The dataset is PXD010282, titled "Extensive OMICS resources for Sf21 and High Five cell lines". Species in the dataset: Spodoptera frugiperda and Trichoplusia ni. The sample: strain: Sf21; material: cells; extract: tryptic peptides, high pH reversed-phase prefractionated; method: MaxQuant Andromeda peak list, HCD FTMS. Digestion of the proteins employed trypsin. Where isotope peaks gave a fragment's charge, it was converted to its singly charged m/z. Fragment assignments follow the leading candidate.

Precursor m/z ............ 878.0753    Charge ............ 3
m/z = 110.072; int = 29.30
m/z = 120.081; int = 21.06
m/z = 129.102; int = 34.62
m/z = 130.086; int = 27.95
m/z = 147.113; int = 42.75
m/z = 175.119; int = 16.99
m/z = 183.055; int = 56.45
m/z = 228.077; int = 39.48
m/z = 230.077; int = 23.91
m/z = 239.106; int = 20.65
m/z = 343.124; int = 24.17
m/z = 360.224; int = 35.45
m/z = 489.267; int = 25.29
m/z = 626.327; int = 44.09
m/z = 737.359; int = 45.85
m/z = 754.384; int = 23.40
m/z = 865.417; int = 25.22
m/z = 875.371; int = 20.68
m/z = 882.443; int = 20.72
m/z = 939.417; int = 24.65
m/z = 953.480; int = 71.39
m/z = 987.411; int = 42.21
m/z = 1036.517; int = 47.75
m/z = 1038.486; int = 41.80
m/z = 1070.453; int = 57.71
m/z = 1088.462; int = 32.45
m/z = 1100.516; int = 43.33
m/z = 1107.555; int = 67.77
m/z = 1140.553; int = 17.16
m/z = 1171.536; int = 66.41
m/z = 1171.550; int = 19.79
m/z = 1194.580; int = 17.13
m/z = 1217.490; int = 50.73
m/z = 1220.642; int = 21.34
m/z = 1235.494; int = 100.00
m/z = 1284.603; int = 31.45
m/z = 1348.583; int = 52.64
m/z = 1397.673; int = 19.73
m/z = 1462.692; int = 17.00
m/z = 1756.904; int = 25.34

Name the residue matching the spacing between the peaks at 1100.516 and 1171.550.
The interval measures 71.034 and matches alanine (A), residue mass 71.037.

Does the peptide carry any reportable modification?
Yes, this peptide carries acetylation on the N-terminus, oxidation on M10 and oxidation on M14.

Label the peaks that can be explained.
147.113 [y1+], 360.224 [y4+], 489.267 [y5+], 626.327 [y6+], 754.384 [y7+], 882.443 [y8+], 953.480 [y9+], 1100.516 [y10+], 1171.550 [y11+], 343.124 [b3+], 987.411 [b8+], 1088.462 [b9+], 1235.494 [b10+], 1348.583 [b11+], 129.102 [y1-H2O+], 130.086 [y1-NH3+], 737.359 [y7-NH3+], 865.417 [y8-NH3+], 1036.517 [y10-CH4SO+], 1107.555 [y11-CH4SO+], 1220.642 [y12-CH4SO+], 1070.453 [b9-H2O+], 1217.490 [b10-H2O+], 1397.673 [b12-CH4SO+], 230.077 [internal ND], 110.072 [Imm-H], 120.081 [Imm-F]

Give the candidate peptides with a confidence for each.
(ac)-ANDPERFDTM(ox)LLAM(ox)AQQHEGGVK (0.99)

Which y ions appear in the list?
y1, y4, y5, y6, y7, y8, y9, y10 and y11.

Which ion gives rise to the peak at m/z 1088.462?
The peak at m/z 1088.462 belongs to b9+, i.e. the first 9 residues (ANDPERFDT), charge 1+.

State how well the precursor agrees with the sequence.
Referenced to the computed m/z of 878.0759, the error is -0.6 ppm.